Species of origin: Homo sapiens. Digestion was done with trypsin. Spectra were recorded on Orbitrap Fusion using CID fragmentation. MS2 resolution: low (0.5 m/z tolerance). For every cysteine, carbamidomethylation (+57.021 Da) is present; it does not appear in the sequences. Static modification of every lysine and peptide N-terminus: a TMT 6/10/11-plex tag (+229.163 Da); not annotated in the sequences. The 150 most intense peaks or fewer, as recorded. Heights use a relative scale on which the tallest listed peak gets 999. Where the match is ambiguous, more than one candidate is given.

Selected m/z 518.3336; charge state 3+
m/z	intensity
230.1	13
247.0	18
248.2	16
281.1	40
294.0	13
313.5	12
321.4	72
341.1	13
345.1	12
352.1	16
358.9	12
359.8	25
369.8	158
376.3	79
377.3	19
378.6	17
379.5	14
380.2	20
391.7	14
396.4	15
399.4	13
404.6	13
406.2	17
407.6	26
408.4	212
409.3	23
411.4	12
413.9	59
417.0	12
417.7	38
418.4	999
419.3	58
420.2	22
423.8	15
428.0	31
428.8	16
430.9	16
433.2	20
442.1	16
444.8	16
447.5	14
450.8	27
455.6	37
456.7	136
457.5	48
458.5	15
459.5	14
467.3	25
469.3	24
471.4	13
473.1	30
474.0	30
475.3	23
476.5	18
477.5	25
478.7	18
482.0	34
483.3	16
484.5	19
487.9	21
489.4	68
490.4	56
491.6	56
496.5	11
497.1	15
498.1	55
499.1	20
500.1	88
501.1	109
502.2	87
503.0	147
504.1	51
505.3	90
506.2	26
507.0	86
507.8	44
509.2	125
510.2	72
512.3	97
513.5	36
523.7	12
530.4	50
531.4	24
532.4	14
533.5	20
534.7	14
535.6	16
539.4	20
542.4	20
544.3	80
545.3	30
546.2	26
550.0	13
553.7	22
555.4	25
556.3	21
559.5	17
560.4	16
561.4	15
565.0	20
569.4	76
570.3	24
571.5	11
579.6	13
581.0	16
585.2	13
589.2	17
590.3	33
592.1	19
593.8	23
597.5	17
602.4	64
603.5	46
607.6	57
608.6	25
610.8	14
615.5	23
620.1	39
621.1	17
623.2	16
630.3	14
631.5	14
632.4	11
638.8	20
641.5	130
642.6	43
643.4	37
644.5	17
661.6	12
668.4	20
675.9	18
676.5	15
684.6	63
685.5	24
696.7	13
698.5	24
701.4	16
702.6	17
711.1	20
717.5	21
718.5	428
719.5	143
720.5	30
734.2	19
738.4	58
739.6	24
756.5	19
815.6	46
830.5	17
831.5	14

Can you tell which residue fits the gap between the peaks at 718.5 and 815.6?
Observed 97.1, residue mass 97.1, matched to proline (P).

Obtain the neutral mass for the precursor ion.
1551.979 Da, calculated as (m/z − 1.00728) × 3.

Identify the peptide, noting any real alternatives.
LIVYPPPPAK
Reliability: almost certain, 99%

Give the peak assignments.
418.4: y6 2+
718.5: b4
408.4: b5 2+
369.8: y5 2+
719.5: b4 M+1
456.7: b6 2+
641.5: y4
512.3: p-H2O 3+
505.3: b7 2+
500.1: y7 2+
544.3: y3
376.3: y1
738.4: y5
815.6: b5
642.6: y4 M+1
545.3: y3 M+1
555.4: b3
739.6: y5 M+1
377.3: y1 M+1

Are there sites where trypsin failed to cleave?
None.

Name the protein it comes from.
Sentrin-specific protease 6 (SENP6, Q9GZR1), residues 654 to 663.

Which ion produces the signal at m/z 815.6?
m/z 815.6 is labelled b5, which refers to the first 5 residues (LIVYP), charge 1+.

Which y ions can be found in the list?
y1, y3, y4, y5, y6 and y7.